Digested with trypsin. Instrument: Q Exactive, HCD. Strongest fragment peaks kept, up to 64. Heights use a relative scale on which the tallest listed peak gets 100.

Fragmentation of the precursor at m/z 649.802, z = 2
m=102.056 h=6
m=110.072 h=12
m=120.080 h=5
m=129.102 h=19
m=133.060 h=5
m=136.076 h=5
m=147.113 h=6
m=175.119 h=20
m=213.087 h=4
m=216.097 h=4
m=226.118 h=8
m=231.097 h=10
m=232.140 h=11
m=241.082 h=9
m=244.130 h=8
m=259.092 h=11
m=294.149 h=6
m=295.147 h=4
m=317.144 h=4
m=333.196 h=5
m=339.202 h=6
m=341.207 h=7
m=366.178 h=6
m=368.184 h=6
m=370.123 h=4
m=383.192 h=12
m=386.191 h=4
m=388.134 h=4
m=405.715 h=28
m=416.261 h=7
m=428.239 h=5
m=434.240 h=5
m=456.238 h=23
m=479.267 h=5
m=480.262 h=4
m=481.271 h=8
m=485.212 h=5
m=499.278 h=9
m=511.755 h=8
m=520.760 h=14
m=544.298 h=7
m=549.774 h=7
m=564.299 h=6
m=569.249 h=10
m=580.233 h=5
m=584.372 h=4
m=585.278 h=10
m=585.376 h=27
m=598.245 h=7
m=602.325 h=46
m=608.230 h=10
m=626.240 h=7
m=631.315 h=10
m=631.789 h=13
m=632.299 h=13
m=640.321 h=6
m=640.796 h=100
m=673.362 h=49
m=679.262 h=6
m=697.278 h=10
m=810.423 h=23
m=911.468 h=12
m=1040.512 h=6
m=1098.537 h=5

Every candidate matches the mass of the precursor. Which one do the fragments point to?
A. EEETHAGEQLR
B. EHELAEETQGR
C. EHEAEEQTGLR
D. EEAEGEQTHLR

Answer A: EEETHAGEQLR. Count the b and y ions that match: 15 for A, 3 for B, 2 for C and 5 for D.

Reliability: near certain
Fragment assignments:
- y(1), 175.119
- y(3), 416.261
- y(5), 602.325
- y(6), 673.362
- y(7), 810.423
- y(7)^2, 405.715
- y(8), 911.468
- y(8)^2, 456.238
- y(9), 1040.512
- y(9)^2, 520.760
- y(10)^2, 585.278
- b(2), 259.092
- b(3), 388.134
- b(5), 626.240
- b(6), 697.278
- y(9)-H2O^2, 511.755
- b(2)-H2O, 241.082
- b(3)-H2O, 370.123
- b(5)-H2O, 608.230
- b(6)-H2O, 679.262
- a(1), 102.056
- a(2), 231.097
- a(5), 598.245
- p-H2O^2, 640.796
- immonium H, 110.072